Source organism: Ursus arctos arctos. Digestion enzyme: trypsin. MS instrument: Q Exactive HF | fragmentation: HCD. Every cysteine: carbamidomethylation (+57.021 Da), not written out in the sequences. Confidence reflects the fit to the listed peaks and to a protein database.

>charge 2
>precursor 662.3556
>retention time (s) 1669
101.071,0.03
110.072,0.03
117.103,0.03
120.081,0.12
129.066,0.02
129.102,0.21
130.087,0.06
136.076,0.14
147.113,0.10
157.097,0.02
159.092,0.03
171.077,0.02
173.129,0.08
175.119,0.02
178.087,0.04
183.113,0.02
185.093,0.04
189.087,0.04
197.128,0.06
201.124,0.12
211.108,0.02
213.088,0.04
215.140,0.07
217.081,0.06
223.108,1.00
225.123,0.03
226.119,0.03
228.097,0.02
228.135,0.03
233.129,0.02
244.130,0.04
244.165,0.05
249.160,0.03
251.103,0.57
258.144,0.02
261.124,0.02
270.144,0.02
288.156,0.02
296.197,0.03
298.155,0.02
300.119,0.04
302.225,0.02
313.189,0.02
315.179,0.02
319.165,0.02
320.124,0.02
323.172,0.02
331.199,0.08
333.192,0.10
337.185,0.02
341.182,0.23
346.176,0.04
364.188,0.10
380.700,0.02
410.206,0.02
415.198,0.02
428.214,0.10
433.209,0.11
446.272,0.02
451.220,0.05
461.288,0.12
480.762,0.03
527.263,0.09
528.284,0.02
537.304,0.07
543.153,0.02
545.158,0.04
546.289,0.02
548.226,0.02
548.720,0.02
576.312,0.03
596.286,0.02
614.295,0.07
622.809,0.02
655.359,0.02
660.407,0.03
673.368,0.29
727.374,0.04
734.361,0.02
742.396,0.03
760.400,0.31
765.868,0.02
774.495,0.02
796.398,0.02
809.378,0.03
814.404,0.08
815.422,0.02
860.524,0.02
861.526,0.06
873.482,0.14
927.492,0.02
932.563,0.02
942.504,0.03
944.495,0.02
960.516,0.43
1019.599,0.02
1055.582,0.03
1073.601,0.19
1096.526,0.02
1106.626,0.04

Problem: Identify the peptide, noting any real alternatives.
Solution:
1. SYLSLSPDKWK (confidence 0.90)

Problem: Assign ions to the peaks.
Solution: y(1)-H2O 129.10; y(1)-NH3 130.09; immonium Y 136.08; y(1) 147.11; int. SP-CO 157.10; immonium W 159.09; int. LS-CO 173.13; int. LS-H2O 183.11; int. SP 185.09; int. LS 201.12; int. PD 213.09; a(2) 223.11; int. DK 244.13; b(2) 251.10; int. SLS-H2O 270.14; int. SLS 288.16; int. SPD 300.12; y(2) 333.19; y(5)++ 337.19; int. PDK 341.18; b(3)-H2O 346.18; b(3) 364.19; y(6)++ 380.70; int. SPDK 428.21; b(4)-H2O 433.21; b(4) 451.22; y(3) 461.29; y(8)++ 480.76; int. PDKW 527.26; y(9)++ 537.30; b(5)-H2O 546.29; y(4) 576.31; y(5)-H2O 655.36; y(5) 673.37; y(6)-H2O 742.40; y(6) 760.40; y(7) 873.48; y(8)-H2O 942.50; y(8) 960.52; y(9)-H2O 1055.58; y(9) 1073.60

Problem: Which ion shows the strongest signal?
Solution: The signal at m/z 223.108 corresponds to a(2), namely the first 2 residues (SY), charge 1+, minus CO.

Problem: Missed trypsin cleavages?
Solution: missed=1; after K9.

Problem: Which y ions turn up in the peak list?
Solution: y1, y2, y3, y4, y5, y6, y7, y8 and y9.